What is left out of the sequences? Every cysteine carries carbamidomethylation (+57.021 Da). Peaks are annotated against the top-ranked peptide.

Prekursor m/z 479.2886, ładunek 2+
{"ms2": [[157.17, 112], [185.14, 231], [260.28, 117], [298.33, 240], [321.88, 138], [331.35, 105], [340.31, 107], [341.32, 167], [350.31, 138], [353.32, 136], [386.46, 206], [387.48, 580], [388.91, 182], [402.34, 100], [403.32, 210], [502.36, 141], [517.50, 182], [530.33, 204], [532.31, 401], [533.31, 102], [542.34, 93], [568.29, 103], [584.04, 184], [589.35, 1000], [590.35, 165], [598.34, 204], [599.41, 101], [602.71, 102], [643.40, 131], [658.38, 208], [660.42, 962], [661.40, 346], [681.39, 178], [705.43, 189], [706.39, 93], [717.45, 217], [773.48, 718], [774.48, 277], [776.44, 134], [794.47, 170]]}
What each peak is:
260.28: y2 +IK
502.36: y4 +QN
589.35: y5 +S
660.42: y6 +A
773.48: y7 +L
387.48: y7++
185.14: b2 +AL
298.33: b3 +L
643.40: y6-NH3
681.39: b7-NH3
794.47: b8-NH3
157.17: a2
341.32: a4
590.35: y5 M+1
661.40: y6 M+1
774.48: y7 M+1
Peptide matches: {"ALLASQNIK": "99%"}
Precursor error: -3.0 ppm
Intensity explained: 59%
Source protein: Lipoprotein (Bd1804, Q6MM41)
Protein positions: 90-98
Organism: Bdellovibrio bacteriovorus
Residues the ladder does not order: A1-L2, Q6-N7, I8-K9

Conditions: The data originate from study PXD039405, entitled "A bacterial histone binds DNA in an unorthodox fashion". The study tests whether the histone-fold protein Bd0055 is an abundant chromatin component in the predatory bacterium Bdellovibrio bacteriovorus. Label-free proteomics was done on whole cell extracts of attack-phase cells and on sucrose-gradient fractions (soluble top fraction versus nucleoid fraction) to measure protein abundance and nucleoid enrichment. This deposit holds whole cell extract runs and top-fraction runs, each in duplicate. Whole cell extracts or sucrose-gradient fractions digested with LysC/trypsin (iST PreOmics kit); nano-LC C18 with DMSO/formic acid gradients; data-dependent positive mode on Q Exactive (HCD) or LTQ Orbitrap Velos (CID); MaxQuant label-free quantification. The protease used was trypsin. Dissociation method: CID. Low-resolution MS/MS; allow 0.5 m/z on fragment masses.